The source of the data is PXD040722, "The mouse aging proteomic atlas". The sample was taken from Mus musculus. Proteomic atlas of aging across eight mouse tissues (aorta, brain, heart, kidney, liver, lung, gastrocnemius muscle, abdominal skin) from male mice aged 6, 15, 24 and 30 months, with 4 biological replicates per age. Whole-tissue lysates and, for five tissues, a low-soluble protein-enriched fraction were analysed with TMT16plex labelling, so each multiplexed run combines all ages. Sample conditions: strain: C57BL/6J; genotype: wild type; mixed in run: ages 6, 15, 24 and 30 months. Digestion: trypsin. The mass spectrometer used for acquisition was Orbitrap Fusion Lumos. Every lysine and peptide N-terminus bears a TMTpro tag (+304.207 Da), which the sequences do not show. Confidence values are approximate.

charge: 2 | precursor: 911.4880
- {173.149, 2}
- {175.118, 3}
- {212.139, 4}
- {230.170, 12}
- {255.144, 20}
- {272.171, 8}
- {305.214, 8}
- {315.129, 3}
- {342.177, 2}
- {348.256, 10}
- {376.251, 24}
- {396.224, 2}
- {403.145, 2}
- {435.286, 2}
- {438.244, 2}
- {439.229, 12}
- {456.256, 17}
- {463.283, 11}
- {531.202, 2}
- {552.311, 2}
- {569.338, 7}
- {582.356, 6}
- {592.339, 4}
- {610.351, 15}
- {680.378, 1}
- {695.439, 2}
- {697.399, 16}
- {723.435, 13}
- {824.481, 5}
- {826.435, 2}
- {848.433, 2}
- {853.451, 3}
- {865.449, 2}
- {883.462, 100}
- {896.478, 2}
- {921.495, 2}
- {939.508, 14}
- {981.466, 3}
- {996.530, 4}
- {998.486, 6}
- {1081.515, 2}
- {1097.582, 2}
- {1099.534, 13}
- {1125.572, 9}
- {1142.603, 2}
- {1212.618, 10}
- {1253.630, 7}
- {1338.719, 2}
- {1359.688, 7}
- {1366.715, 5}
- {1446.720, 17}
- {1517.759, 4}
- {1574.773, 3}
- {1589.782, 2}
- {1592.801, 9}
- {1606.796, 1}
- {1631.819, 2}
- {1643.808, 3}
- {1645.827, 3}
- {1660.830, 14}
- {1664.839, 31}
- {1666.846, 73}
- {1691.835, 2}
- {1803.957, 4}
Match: ASFITDGEQLPSPR, secure, 99%
Formula: C74[13C]7H129N19[15N]2O26; Precursor error: +1.2 ppm; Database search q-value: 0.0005; Protein match: Alpha-methylacyl-CoA racemase (Amacr, O09174); Taxon: Mus musculus; Neutral mass: 1820.961 Da; Residues the ladder does not order: P11-S12
Peaks accounted for: 175.118 y1 +R; 272.171 y2 +P; 456.256 y4 +PS; 569.338 y5 +L; 697.399 y6 +Q; 826.435 y7 +E; 883.462 y8 +G; 998.486 y9 +D; 1099.534 y10 +T; 1212.618 y11 +I; 1359.688 y12 +F; 1446.720 y13 +S; 376.251 b1 +A; 463.283 b2 +S; 610.351 b3 +F; 723.435 b4 +I; 824.481 b5 +T; 939.508 b6 +D; 996.530 b7 +G; 1125.572 b8 +E; 1253.630 b9 +Q; 1366.715 b10 +L; 255.144 y2-NH3; 342.177 y3-NH3; 438.244 y4-H2O; 439.229 y4-NH3; 552.311 y5-NH3; 865.449 y8-H2O; 981.466 y9-NH3; 1081.515 y10-H2O; 592.339 b3-H2O; 921.495 b6-H2O; 348.256 a1; 435.286 a2; 582.356 a3; 695.439 a4; 1097.582 a8; 1338.719 a10; 315.129 internal GEQ; 403.145 internal TDGE; 305.214 cleaved tag